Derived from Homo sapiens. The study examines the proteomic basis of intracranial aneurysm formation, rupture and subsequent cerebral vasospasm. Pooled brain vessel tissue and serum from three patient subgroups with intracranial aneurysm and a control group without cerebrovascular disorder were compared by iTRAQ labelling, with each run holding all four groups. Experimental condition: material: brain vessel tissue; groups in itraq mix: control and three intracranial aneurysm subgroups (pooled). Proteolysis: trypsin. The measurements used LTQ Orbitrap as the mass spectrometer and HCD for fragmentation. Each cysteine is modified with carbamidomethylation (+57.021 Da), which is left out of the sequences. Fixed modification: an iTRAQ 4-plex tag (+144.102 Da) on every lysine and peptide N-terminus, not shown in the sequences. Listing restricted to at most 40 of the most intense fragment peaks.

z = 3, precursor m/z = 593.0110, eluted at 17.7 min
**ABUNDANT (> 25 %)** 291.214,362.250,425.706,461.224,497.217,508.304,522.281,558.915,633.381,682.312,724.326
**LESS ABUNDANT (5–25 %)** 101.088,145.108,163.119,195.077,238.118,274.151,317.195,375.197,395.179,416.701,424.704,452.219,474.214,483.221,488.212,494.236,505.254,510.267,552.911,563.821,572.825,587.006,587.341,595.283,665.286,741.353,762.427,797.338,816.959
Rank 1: TKDEPQRETLK
Reliability: high
Molecular formula: C68[13C]9H133N20[15N]3O24
Calculated monoisotopic mass: 1776.0107 Da
Error: +0.3 ppm
Matched intensity: 25%
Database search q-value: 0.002
Fragment annotation:
ion	m/z
cleaved tag	145.108
y1	291.214
b3++	317.195
y7++	508.304
y8-H2O++	563.821
y8++	572.825
p-H2O+++	587.006
p-NH3+++	587.341
b3	633.381
b4	762.427